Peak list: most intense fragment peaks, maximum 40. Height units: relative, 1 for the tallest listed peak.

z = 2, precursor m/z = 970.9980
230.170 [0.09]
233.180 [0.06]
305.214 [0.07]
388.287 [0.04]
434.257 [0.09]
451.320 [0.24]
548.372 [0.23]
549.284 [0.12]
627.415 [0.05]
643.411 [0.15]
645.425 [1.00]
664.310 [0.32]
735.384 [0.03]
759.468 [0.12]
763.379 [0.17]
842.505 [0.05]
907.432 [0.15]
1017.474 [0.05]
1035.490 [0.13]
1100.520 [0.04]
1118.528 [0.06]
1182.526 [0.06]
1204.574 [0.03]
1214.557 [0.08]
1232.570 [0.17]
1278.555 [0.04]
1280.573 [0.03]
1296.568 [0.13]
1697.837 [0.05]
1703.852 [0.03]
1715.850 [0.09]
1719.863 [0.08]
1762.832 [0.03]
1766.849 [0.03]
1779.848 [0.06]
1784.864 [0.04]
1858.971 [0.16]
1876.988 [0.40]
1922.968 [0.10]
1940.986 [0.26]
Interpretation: [TMTpro]-EDDVQQM[Dioxidation]NPPK[TMTpro]
Conf.: 85%
Also possible: none of these, 15%
Formula: C69[13C]14H135N17[15N]4O29S | Precursor error: +0.4 ppm | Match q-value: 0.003 | Protein match: Myosin heavy chain, cardiac muscle isoform isoform X3 (LOC103050634, A0A9F2QWV4) | Position in protein: 160-170 | Organism: Python bivittatus
Identified fragments: 305.214: intact tag | 434.257: b1 | 451.320: y1 | 548.372: y2 | 549.284: b2 | 627.415: y3-18 | 645.425: y3 | 664.310: b3 | 735.384: a4 | 759.468: y4 | 763.379: b4 | 1182.526: b7 | 1278.555: b8-18 | 1296.568: b8 | 1940.986: p

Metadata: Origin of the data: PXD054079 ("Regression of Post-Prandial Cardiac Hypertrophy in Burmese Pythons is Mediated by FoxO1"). Organism of origin: Python bivittatus. The sample: material: heart ventricle tissue; mixed: pooled feeding timepoints (TMT multiplex). Enzyme: trypsin. Source instrument: Q Exactive HF-X. These are deconvoluted peaks, so an ion of higher charge, the precursor included, can appear at its 1+ m/z.